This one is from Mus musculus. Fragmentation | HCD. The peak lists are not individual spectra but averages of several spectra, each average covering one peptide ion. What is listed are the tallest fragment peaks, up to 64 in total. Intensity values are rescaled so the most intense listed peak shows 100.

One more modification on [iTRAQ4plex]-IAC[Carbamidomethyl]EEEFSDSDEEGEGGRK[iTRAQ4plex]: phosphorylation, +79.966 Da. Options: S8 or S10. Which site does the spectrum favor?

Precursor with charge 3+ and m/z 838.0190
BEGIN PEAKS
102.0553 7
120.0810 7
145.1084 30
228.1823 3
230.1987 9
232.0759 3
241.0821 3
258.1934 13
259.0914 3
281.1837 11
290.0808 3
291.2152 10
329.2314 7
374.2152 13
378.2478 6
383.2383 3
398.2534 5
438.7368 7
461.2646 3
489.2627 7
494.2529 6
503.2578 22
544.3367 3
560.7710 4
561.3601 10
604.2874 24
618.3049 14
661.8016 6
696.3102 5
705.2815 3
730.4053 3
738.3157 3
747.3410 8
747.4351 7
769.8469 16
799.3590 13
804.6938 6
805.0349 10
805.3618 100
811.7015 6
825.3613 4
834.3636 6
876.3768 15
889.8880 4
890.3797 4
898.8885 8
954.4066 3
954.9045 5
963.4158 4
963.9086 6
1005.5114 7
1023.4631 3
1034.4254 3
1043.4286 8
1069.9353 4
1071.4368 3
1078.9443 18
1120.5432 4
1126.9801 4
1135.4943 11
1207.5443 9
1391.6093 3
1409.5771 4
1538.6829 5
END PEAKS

Modification at S8 explains y10++ at 604.2874 and y11++ at 661.8016; modification at S10 does not. The location is S8: [iTRAQ4plex]-IAC[Carbamidomethyl]EEEFS[Phospho]DSDEEGEGGRK[iTRAQ4plex].

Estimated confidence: 98%
What each peak is:
mz,ion
102.0553,imm(E)
120.0810,imm(F)
145.1084,tag ion
230.1987,a1
232.0759,internal AC[Carbamidomethyl]
241.0821,internal EE-H2O
258.1934,b1
259.0914,internal EE
281.1837,y4++
290.0808,internal C[Carbamidomethyl]E
291.2152,y1
329.2314,b2
374.2152,y6++
438.7368,y7++
461.2646,a3
489.2627,b3
494.2529,y8-H2O++
503.2578,y8++
544.3367,y4-NH3
560.7710,y9++
561.3601,y4
604.2874,y10++
618.3049,b4
661.8016,y11++
696.3102,y12-H3PO4++
747.3410,b5
769.8469,y13-H3PO4++
805.3618,precursor-H3PO4+++
834.3636,y14-H3PO4++
898.8885,y15-H3PO4++
963.4158,y16-H3PO4++
963.9086,y16-H3PO4++ 13C
1005.5114,y8
1023.4631,b7
1043.4286,y17-H3PO4++
1078.9443,y18-H3PO4++
1120.5432,y9
1391.6093,y12-H3PO4
1409.5771,b11-H3PO4
1538.6829,y13-H3PO4